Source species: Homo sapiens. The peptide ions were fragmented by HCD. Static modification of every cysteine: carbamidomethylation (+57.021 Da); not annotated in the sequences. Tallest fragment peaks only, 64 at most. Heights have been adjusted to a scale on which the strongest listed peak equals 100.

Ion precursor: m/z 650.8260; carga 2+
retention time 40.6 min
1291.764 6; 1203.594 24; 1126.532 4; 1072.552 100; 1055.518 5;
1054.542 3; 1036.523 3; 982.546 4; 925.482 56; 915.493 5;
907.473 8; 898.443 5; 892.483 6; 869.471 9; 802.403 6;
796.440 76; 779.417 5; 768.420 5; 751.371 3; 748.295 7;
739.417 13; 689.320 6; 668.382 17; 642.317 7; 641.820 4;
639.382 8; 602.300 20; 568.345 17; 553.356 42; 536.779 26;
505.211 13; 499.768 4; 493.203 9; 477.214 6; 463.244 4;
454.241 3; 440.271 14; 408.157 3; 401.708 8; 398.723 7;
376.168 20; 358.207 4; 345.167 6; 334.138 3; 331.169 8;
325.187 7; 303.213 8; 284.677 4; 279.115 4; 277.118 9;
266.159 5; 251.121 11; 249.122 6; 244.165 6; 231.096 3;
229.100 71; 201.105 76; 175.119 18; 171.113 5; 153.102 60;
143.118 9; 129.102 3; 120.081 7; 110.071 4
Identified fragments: y1 = 175.119, y2 = 303.213, y3 = 440.271, y4 = 553.356, y5 = 668.382, y6 = 739.417, y7 = 796.440, y7^2 = 398.723, y8 = 925.482, y8^2 = 463.244, y9 = 1072.552, y9^2 = 536.779, y10 = 1203.594, y10^2 = 602.300, b2 = 229.100, b3 = 376.168, b4 = 505.211, b7 = 748.295, b10 = 1126.532, y7-NH3 = 779.417, y8-H2O = 907.473, y8-H2O^2 = 454.241, y9-H2O = 1054.542, y9-NH3 = 1055.518, a2 = 201.105, a4 = 477.214, parent-H2O^2 = 641.820, parent-NH3^2 = 642.317, int FE-CO = 249.122, int MF-CO = 251.121, int HK = 266.159, int FE = 277.118, int MF = 279.115, int FEG = 334.138, int MFE = 408.157, H immonium = 110.071, F immonium = 120.081
Putative peptide: PMFEGADIHKR [confident]
PTMs: none
Formula: C57H89N17O16S
Intensity explained: 76%
Protein's organism: Homo sapiens
Neutral mass: 1299.637 Da
Order not fixed by the main ion series: none